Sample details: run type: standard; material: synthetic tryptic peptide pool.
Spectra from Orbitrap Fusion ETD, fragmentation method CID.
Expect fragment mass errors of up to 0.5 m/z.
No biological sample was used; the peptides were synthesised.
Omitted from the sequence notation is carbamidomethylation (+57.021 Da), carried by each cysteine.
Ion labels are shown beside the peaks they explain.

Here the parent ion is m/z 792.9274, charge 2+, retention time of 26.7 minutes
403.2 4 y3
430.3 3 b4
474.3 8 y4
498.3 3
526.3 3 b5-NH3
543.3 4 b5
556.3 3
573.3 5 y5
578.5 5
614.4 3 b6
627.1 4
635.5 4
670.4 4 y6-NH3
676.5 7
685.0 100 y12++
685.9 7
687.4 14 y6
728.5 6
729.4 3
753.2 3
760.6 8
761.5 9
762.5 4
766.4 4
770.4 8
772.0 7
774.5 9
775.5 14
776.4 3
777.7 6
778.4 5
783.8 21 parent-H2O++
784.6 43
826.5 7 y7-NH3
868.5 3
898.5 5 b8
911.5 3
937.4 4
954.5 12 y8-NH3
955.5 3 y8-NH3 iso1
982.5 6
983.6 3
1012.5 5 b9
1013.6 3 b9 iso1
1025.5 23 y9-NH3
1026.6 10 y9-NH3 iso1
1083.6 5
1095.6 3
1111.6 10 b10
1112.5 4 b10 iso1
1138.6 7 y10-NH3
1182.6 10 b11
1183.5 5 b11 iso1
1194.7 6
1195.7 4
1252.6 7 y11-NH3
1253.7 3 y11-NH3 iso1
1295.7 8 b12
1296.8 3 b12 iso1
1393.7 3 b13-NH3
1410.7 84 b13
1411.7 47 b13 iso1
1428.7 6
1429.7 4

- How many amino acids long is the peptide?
  Residue count: 14.

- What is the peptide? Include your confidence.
  SEVNLAQRNVALDR 0.99

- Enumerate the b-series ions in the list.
  b4, b5, b6, b8, b9, b10, b11, b12 and b13.